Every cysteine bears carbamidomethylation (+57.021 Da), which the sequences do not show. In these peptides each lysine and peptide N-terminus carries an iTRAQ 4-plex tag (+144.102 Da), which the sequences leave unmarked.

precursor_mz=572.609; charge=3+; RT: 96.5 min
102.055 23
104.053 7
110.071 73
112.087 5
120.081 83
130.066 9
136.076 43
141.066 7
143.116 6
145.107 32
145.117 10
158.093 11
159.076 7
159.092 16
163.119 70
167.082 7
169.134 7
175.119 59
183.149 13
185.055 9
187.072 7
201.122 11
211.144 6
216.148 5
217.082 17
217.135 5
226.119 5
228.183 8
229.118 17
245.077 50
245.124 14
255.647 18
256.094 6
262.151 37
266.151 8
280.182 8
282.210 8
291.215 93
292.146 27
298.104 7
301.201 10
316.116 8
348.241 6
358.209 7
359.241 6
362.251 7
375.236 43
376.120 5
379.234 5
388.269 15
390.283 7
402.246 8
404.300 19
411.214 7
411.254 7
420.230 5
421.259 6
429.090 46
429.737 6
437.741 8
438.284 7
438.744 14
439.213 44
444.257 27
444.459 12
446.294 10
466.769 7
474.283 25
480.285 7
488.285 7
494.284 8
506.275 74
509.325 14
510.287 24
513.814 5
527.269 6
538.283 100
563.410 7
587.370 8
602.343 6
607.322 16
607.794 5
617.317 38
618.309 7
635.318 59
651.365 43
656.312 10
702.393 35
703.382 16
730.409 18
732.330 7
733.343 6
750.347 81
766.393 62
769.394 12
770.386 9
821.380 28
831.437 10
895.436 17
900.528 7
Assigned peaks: 538.283: b3; 120.081: immonium F; 750.347: y6; 506.275: y4; 766.393: b5; 635.318: y5; 175.119: y1; 245.077: internal DE; 439.213: b2; 651.365: b4; 375.236: y3; 262.151: y2; 702.393: b5-CH4SO; 821.380: y7; 292.146: b1; 474.283: b3-CH4SO; 510.287: a3; 102.055: immonium E; 217.082: internal DE-CO; 229.118: internal LD; 895.436: b6; 245.124: y2-NH3; 201.122: internal LS; 158.093: y1-NH3; 831.437: b6-CH4SO; 316.116: internal DEA; 587.370: b4-CH4SO; 187.072: internal AD; 298.104: internal DEA-H2O; 159.076: internal AD-CO; 411.214: a2; 732.330: y6-H2O; 104.053: immonium M; 358.209: y3-NH3; 112.087: immonium R-NH3; 376.120: internal DEM
Best match: M(+15.99)FVLDEADEMLSR
Certainty: 0.99
Calculated mass: 1714.8028 Da
Explained intensity: 54%
Bonds covered: 12 of 12

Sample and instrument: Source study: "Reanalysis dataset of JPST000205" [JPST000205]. Organism: Homo sapiens. Protease used: trypsin. Acquisition was done on LTQ Orbitrap Velos.